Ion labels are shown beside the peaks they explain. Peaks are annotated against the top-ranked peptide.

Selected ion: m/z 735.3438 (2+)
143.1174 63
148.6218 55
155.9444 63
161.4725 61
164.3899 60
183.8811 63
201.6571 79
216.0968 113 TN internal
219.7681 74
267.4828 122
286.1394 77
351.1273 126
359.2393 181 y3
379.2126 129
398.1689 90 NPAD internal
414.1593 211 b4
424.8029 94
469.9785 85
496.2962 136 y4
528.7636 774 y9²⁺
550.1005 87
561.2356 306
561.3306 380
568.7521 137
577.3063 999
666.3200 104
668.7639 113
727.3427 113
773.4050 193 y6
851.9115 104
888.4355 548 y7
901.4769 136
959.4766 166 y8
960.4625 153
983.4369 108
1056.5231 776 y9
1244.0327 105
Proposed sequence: [Gln->pyro-Glu]-QSTNPADNYHLAR 99%
PTMs: cyclisation to pyroglutamate on the N-terminus | Share of listed intensity explained: 44% | Bonds covered: 6 of 12 | Neutral mass: 1468.673 Da

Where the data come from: Sample origin: Homo sapiens. enzyme=trypsin. The fragments were produced by HCD.